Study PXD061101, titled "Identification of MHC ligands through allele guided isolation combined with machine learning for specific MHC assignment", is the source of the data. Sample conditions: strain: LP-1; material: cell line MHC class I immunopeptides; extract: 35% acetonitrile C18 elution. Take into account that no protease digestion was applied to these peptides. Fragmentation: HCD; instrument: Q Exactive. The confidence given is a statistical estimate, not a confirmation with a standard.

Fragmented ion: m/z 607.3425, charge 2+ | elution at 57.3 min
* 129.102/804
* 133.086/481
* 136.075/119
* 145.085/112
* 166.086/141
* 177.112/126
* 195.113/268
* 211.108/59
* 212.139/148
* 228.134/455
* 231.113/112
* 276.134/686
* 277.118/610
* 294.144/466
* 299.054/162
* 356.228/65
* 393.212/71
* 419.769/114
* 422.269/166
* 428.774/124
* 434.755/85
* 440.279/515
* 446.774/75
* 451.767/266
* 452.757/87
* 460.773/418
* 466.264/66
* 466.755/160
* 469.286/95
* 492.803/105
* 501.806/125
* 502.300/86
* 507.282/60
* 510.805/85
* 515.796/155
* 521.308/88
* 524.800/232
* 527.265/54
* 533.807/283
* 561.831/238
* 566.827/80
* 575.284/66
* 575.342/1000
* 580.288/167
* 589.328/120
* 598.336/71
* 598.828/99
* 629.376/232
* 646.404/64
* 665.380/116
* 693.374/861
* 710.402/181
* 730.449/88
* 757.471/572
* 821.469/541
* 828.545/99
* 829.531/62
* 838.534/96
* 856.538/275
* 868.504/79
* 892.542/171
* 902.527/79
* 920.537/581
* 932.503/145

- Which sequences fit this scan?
  M(+15.99)RYLLKVQF - high, 99%

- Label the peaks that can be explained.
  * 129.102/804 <n/a>
* 133.086/481 <n/a>
* 136.075/119 <Y immonium>
* 145.085/112 <n/a>
* 166.086/141 <y1>
* 177.112/126 <n/a>
* 195.113/268 <n/a>
* 211.108/59 <n/a>
* 212.139/148 <n/a>
* 228.134/455 <n/a>
* 231.113/112 <n/a>
* 276.134/686 <y2-18>
* 277.118/610 <y2-17>
* 294.144/466 <y2>
* 299.054/162 <n/a>
* 356.228/65 <KVQ internal>
* 393.212/71 <y3>
* 419.769/114 <n/a>
* 422.269/166 <n/a>
* 428.774/124 <n/a>
* 434.755/85 <n/a>
* 440.279/515 <n/a>
* 446.774/75 <n/a>
* 451.767/266 <b7-18(2+)>
* 452.757/87 <n/a>
* 460.773/418 <b7(2+)>
* 466.264/66 <n/a>
* 466.755/160 <n/a>
* 469.286/95 <n/a>
* 492.803/105 <n/a>
* 501.806/125 <n/a>
* 502.300/86 <n/a>
* 507.282/60 <n/a>
* 510.805/85 <n/a>
* 515.796/155 <b8-18(2+)>
* 521.308/88 <y4>
* 524.800/232 <b8(2+)>
* 527.265/54 <n/a>
* 533.807/283 <n/a>
* 561.831/238 <n/a>
* 566.827/80 <n/a>
* 575.284/66 <n/a>
* 575.342/1000 <p-64(2+)>
* 580.288/167 <b4>
* 589.328/120 <n/a>
* 598.336/71 <p-18(2+)>
* 598.828/99 <p-17(2+)>
* 629.376/232 <b5-64>
* 646.404/64 <n/a>
* 665.380/116 <a5>
* 693.374/861 <b5>
* 710.402/181 <n/a>
* 730.449/88 <y6-17>
* 757.471/572 <b6-64>
* 821.469/541 <b6>
* 828.545/99 <n/a>
* 829.531/62 <n/a>
* 838.534/96 <n/a>
* 856.538/275 <b7-64>
* 868.504/79 <n/a>
* 892.542/171 <a7>
* 902.527/79 <b7-18>
* 920.537/581 <b7>
* 932.503/145 <n/a>

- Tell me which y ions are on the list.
  y1, y2, y3 and y4.

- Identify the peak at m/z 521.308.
  What appears at m/z 521.308 is y4, namely the last 4 residues (KVQF), charge 1+.